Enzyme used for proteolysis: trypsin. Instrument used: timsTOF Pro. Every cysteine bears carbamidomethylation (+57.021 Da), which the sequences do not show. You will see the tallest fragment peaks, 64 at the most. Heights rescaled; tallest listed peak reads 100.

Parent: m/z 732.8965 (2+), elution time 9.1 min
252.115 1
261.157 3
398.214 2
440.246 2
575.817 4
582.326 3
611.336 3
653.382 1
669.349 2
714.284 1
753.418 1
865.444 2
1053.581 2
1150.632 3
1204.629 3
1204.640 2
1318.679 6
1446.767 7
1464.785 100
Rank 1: KDAPGLETAALHNK (prob. 99%)
Elemental formula: C63H105N19O21 | Theoretical neutral mass: 1463.7732 Da | Mass error: +3.6 ppm
Peaks accounted for: 261.157 y2 | 398.214 y3 | 653.382 y6 | 1053.581 y10 | 1150.632 y11 | 575.817 y11 2+ | 611.336 y12 2+ | 582.326 b6 | 1204.629 b12 | 1318.679 b13 | 865.444 b9-H2O | 1464.785 p